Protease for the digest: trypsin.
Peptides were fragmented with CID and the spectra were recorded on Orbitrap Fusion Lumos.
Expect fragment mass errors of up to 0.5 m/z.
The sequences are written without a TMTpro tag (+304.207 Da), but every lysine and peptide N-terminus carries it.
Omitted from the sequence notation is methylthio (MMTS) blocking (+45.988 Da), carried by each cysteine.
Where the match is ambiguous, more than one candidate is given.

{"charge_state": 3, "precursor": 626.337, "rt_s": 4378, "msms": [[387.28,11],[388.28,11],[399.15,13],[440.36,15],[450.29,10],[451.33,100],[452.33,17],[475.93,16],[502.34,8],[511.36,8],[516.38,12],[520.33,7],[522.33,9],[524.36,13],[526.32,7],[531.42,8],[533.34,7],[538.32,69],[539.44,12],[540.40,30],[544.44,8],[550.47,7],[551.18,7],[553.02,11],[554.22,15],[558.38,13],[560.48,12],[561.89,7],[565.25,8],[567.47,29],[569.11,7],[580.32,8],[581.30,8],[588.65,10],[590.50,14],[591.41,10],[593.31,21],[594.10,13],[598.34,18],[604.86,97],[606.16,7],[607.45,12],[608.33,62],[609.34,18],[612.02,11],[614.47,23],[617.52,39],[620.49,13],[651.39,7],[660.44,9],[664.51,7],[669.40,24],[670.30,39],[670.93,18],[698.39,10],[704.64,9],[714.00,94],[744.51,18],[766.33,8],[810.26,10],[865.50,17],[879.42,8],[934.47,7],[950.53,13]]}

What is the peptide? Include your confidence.
1) EANFLAEEMSK: 99%

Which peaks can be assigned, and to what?
440.36 = b(5)++, 451.33 = y(1), 452.33 = y(1) isotope, 475.93 = b(6)++, 520.33 = y(2)-H2O, 538.32 = y(2), 539.44 = y(2) isotope, 540.40 = b(7)++, 604.86 = b(8)++, 620.49 = precursor-H2O+++, 651.39 = y(3)-H2O, 669.40 = y(3), 670.30 = b(9)++, 714.00 = b(10)++, 766.33 = b(4), 879.42 = b(5), 950.53 = b(6)

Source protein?
Kinesin-like protein KIF13A (KIF13A, Q9H1H9), residues 691 to 701.

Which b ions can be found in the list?
b4, b5, b6, b7, b8, b9 and b10.

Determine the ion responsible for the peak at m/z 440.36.
The peak at m/z 440.36 is the ion b(5)++, which here means the first 5 residues (EANFL), charge 2+.